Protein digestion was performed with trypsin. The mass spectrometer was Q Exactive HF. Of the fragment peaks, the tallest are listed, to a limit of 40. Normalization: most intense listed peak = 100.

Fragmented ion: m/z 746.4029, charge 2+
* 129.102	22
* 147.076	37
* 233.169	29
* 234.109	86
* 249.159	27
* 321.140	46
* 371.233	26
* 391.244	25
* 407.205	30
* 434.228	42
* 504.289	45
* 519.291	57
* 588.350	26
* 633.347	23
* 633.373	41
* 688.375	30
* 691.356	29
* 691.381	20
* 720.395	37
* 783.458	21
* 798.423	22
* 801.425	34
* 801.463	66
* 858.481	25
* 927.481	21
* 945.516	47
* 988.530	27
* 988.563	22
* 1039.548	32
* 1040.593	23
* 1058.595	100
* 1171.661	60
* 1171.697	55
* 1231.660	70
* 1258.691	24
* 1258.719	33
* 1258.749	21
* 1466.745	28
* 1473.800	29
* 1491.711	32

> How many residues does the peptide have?
Length: 14 residues.

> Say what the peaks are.
147.076 -> y1 +Q, 234.109 -> y2 +S, 321.140 -> y3 +S, 434.228 -> y4 +L, 691.356 -> y7 +GSL, 988.530 -> y10 +PSI, 1231.660 -> y12 +KD, 504.289 -> b4, 688.375 -> b6 +PS, 801.463 -> b7 +I, 858.481 -> b8 +G, 945.516 -> b9 +S, 1058.595 -> b10 +L, 1171.661 -> b11 +L, 1258.691 -> b12 +S, 783.458 -> b7-H2O, 927.481 -> b9-H2O, 1040.593 -> b10-H2O, 233.169 -> a2, 371.233 -> int IGSL

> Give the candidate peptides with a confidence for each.
#1 LFKDPSIGSLLSSQ: 99%

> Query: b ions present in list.
b4, b6, b7, b8, b9, b10, b11 and b12.

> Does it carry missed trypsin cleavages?
The missed-cleavage count is 1, with no cut after K3.